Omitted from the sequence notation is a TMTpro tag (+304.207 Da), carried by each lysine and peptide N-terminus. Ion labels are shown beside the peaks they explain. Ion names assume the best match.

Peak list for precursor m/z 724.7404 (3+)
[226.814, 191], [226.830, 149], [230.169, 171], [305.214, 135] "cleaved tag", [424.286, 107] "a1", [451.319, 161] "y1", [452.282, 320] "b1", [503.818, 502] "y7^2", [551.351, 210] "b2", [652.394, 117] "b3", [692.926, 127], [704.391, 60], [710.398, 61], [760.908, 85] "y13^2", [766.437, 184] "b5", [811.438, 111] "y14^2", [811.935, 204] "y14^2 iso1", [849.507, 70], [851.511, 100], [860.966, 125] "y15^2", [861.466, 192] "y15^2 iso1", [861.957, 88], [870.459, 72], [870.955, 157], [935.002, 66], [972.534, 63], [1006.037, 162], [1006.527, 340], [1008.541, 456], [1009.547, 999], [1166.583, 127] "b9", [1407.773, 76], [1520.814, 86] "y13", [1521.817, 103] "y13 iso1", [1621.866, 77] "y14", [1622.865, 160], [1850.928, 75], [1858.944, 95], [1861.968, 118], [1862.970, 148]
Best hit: FVTGGPMGDAGLTGRK
Probability correct: 90%
Alternative assignments: none
Modified residues: only the fixed ones
Formula: C83[13C]14H160N22[15N]4O27S
Monoisotopic mass: 2171.2018 Da
Share of listed intensity explained: 42%
Bonds covered: 6 of 15
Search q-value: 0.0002
Source protein: S-adenosylmethionine synthase (metK, Q6MPK2)
Position in protein: 231-246
Order not shown by the fragments: P6-D9, A10-R15

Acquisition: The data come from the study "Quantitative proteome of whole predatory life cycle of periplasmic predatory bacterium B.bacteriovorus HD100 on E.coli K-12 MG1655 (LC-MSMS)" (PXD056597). The specimen is from Bdellovibrio bacteriovorus HD100. The sample was digested using trypsin. For these measurements the instrument was Orbitrap Fusion Lumos.